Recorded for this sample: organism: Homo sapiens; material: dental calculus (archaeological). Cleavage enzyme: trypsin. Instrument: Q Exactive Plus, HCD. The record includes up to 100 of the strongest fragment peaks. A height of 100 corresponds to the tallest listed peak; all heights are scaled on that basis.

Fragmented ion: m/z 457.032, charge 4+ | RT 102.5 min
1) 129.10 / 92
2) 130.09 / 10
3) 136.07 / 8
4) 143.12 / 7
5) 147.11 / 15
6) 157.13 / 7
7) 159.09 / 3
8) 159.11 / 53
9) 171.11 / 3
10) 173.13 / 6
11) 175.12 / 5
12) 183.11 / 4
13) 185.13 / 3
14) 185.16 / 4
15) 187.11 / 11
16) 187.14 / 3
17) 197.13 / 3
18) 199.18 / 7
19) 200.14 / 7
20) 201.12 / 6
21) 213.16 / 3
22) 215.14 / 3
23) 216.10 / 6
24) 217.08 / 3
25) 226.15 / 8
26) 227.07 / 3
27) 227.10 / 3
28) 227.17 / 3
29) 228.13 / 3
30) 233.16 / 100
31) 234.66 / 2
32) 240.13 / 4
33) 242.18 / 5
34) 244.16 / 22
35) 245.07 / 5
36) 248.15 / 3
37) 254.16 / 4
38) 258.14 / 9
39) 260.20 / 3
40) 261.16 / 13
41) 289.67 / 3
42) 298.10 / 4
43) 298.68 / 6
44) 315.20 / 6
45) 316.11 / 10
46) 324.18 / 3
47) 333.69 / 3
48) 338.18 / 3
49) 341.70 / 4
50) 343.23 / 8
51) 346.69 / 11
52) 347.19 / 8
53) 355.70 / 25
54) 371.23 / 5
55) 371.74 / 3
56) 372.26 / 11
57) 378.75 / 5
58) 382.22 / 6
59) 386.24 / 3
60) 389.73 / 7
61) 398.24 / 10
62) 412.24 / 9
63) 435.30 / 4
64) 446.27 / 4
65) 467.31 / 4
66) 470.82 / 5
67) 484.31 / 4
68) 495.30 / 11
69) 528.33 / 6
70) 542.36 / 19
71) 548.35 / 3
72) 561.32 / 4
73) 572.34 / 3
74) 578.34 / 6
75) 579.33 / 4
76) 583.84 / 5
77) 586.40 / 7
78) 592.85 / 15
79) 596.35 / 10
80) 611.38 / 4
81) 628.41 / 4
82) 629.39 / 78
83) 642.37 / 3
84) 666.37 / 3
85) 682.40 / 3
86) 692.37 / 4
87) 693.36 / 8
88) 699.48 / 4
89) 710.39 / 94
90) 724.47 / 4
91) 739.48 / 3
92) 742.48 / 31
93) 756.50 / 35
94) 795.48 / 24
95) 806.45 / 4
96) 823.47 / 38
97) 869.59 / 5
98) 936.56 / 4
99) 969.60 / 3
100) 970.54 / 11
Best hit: FIPRQITNILSGIKPK
How sure: almost certain
Explained intensity: 53%
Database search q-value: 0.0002
Observed mass: 1824.099 Da
Order taken from the database: F1-I2, P3-Q5, I6-T7, G12-I13
Interpreted peaks:
129.10,y1-H2O
130.09,y1-NH3
147.11,y1
226.15,y2-H2O
233.16,a2
240.13,internal LSG-H2O
244.16,y2
258.14,internal LSG
261.16,b2
315.20,y6²⁺
371.23,internal ILSG
371.74,y7²⁺
372.26,y3
382.22,internal PRQ
386.24,internal SGIK
495.30,internal IPRQ
542.36,y5
596.35,internal PRQIT
611.38,y6-H2O
629.39,y6
642.37,b5
710.39,internal PRQITN
724.47,y7-H2O
742.48,y7
969.60,y9
970.54,b8